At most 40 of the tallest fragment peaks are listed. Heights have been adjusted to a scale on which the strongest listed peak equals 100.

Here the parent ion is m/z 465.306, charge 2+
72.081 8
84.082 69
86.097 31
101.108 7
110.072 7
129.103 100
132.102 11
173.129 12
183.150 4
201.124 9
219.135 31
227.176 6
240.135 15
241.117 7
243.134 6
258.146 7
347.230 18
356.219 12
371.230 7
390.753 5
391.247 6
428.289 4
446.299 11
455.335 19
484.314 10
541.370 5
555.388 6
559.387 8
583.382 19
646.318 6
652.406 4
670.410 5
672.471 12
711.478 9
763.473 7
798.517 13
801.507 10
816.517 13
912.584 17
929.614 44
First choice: KEIIVKSI (0.99)
Mods: none
Elemental formula: C43H80N10O12
Theoretical neutral mass: 928.5957 Da
Explained intensity: 60%
Backbone bonds with an ion: 7 of 7
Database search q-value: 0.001
Protein match: Striatin-interacting protein 2 (STRIP2, Q9ULQ0)
Residues: 567-574
Species: Homo sapiens
Measured neutral mass: 928.597 Da
Residues the ladder does not order: none
Labelled peaks: 132.102 is y1 +I, 219.135 is y2 +S, 347.230 is y3 +K, 446.299 is y4 +V, 559.387 is y5 +I, 672.471 is y6 +I, 801.507 is y7 +E, 258.146 is b2 +KE, 371.230 is b3 +I, 484.314 is b4 +I, 583.382 is b5 +V, 711.478 is b6 +K, 798.517 is b7 +S, 201.124 is y2-H2O, 428.289 is y4-H2O, 541.370 is y5-H2O, 240.135 is b2-H2O, 241.117 is b2-NH3, 390.753 is b7-H2O 2+, 391.247 is b7-NH3 2+, 101.108 is a1, 555.388 is a5, 227.176 is internal-II, 243.134 is internal-EI, 356.219 is internal-EII, 72.081 is imm(V), 84.082 is imm(K-NH3), 86.097 is imm(L/I)

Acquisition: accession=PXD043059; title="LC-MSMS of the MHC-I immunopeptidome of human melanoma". This one is from Homo sapiens. There was no protease digestion in this experiment. Mass spectrometer used: orbitrap.